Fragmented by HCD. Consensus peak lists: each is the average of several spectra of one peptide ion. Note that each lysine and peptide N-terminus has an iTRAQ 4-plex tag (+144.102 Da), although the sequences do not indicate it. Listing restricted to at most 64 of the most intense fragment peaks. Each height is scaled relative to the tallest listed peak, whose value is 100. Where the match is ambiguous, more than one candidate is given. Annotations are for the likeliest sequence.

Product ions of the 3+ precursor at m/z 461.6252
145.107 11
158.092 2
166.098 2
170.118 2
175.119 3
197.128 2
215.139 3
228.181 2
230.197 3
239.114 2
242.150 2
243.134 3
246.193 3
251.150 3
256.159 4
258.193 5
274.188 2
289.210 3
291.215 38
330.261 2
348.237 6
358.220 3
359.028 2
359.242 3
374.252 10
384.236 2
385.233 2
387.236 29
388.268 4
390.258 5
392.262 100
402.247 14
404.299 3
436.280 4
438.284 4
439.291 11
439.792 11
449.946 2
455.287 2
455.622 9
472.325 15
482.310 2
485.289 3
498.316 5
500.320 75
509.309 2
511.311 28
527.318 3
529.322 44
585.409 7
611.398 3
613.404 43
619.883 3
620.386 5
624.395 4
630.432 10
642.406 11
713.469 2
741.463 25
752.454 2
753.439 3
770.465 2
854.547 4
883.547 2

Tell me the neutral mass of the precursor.
It comes to 1381.854 Da, via (m/z − 1.00728) × 3.

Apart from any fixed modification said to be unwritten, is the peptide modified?
None.

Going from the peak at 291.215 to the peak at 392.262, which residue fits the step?
The spacing of 101.047 matches threonine (T), whose residue mass is 101.048.

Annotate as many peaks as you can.
y2 = 392.26, b3 = 500.32, y3 = 529.32, b4 = 613.40, y1 = 291.22, b2 = 387.24, y3-H2O = 511.31, b5 = 741.46, a3 = 472.33, y4 = 642.41, intact tag = 145.11, y2-H2O = 374.25, precursor-H2O 3+ = 455.62, a4 = 585.41, b1 = 258.19, y4-H2O = 624.40, y3-H2O 2+ = 256.16, b6 = 854.55, y5-NH3 = 753.44, internal-EI-CO = 215.14, internal-IH = 251.15, internal-EI = 243.13, a1 = 230.20, a2 = 359.24, a5 = 713.47, y5 = 770.47, internal-HT = 239.11, y1-NH3 = 274.19, y6 = 883.55, y5-H2O = 752.45, internal-LQ = 242.15, b3-H2O = 482.31

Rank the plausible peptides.
* LEILQIHTK: 99%

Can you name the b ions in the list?
b1, b2, b3, b4, b5 and b6.

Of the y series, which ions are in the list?
y1, y2, y3, y4, y5 and y6.